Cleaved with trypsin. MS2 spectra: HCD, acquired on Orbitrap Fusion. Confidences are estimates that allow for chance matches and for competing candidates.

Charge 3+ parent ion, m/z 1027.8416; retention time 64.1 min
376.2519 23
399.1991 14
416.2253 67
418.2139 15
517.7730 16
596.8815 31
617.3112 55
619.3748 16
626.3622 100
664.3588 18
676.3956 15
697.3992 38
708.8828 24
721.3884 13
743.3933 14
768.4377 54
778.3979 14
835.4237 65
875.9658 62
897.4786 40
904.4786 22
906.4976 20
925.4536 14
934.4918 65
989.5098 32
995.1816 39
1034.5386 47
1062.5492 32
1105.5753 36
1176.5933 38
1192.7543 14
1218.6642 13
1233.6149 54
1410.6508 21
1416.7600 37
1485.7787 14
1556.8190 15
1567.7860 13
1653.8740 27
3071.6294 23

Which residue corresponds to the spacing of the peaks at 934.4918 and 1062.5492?
Spacing 128.0574 -> glutamine (Q), residue mass 128.0586.

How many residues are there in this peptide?
Number of residues: 30.

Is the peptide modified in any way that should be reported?
Yes. Modification entry: a TMTpro tag on the N-terminus and phosphorylation on S16.

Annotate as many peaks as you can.
416.23  y4+
626.36  y6+
697.40  y7+
768.44  y8+
897.48  y9+
1034.54  y10+
517.77  y10++
1105.58  y11+
1218.66  y12+
1416.76  y14+
708.88  y14++
376.25  b1+
664.36  b5+
778.40  b7+
835.42  b8+
934.49  b9+
1062.55  b10+
1176.59  b11+
1233.61  b12+
399.20  y4-NH3+
1485.78  y15-H3PO4+
743.39  y15-H3PO4++
1556.82  y16-H3PO4+
1653.87  y17-H3PO4+
875.97  y18-H3PO4++
904.48  y19-H3PO4++
1567.79  b16-H3PO4+
906.50  a9+
995.18  parent-H3PO4+++

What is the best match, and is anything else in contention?
  (tmtpro)-AGSGSGGGVQNGPPAS(ph)PTLAHEAAPLPSGR: secure, 99%

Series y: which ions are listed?
y4, y6, y7, y8, y9, y10, y11, y12 and y14.